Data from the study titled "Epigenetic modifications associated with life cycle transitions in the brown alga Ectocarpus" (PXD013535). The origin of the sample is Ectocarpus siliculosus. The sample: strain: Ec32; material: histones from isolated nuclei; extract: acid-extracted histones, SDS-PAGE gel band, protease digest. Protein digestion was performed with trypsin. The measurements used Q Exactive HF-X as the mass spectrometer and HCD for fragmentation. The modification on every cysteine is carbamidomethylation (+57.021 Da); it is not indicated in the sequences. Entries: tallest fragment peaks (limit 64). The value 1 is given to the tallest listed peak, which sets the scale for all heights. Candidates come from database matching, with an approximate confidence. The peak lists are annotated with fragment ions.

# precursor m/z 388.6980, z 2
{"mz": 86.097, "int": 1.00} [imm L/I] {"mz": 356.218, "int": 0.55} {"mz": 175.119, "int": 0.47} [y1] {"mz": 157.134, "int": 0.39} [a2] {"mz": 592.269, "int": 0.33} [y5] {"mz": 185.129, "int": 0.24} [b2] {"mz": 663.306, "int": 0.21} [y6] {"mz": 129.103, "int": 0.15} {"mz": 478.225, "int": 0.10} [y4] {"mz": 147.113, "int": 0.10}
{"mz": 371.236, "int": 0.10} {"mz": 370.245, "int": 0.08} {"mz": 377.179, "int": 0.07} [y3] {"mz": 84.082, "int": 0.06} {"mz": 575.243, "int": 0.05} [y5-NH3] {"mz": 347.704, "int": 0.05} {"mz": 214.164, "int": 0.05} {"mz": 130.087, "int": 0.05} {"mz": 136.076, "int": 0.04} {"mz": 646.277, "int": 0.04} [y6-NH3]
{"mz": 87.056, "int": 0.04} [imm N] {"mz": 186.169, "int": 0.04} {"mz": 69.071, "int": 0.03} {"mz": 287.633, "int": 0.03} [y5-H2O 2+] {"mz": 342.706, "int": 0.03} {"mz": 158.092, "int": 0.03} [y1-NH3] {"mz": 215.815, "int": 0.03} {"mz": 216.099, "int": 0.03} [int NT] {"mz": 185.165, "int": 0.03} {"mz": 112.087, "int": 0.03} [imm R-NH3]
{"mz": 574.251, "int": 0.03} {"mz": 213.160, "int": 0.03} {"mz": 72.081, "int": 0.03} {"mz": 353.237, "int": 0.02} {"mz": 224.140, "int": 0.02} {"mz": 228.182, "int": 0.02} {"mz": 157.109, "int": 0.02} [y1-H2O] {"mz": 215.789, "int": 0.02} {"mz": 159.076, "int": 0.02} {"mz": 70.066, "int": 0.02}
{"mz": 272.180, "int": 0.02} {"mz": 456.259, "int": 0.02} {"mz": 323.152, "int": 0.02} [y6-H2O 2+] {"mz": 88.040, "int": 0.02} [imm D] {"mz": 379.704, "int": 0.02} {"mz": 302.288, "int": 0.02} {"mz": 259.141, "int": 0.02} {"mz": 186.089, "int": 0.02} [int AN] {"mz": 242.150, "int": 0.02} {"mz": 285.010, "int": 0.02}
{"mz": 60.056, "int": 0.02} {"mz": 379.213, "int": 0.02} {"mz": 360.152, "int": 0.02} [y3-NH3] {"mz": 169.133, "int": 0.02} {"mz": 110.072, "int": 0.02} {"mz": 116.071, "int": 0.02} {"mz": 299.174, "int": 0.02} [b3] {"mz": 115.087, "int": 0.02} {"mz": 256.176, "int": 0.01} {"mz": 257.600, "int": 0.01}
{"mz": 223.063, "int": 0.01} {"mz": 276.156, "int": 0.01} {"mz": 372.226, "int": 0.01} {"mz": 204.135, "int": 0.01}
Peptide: IANTSDR [firm, 99%]
Chemical formula: C30H53N11O13
Cleavages seen: 5 of 6
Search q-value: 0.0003
Protein: K Homology domain-containing protein (Esi_0037_0044, D8LLL1)
Measured neutral mass: 775.381 Da
Order not fixed by the main ion series: S5-D6